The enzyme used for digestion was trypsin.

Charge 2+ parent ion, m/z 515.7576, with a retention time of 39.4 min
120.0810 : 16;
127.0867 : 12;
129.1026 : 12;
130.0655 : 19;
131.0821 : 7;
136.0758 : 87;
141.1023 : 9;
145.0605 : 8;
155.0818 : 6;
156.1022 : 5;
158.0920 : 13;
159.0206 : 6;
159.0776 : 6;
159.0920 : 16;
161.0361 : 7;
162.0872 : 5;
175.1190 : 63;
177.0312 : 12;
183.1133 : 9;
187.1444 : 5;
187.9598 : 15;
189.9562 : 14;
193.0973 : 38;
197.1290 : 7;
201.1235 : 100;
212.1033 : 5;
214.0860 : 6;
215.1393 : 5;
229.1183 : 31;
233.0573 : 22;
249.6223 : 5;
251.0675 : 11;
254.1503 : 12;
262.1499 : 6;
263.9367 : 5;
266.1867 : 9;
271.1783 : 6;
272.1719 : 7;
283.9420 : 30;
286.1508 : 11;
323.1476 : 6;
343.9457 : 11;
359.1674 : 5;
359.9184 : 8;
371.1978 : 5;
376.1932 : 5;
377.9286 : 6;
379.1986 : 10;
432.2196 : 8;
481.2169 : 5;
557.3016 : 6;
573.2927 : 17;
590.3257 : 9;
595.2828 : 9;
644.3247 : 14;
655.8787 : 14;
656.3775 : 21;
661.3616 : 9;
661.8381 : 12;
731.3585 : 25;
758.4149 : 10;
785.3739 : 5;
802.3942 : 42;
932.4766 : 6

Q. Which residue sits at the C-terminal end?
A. R, arginine.

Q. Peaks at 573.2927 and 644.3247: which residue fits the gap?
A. The two peaks differ by 71.0320; this matches alanine (A), residue mass 71.0371.

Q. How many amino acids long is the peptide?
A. It contains 9 residues.

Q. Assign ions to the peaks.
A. 175.1190 (y1 +R); 573.2927 (y4 +FNH); 644.3247 (y5 +A); 731.3585 (y6 +S); 802.3942 (y7 +A); 229.1183 (b2 +DI); 158.0920 (y1-NH3); 785.3739 (y7-NH3); 201.1235 (a2); 120.0810 (Imm-F)

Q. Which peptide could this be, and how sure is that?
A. {"DIASAFNHR": "99%"}

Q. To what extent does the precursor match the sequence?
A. With a calculated m/z of 515.7569, the error comes to +1.4 ppm.

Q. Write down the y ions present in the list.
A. y1, y4, y5, y6 and y7.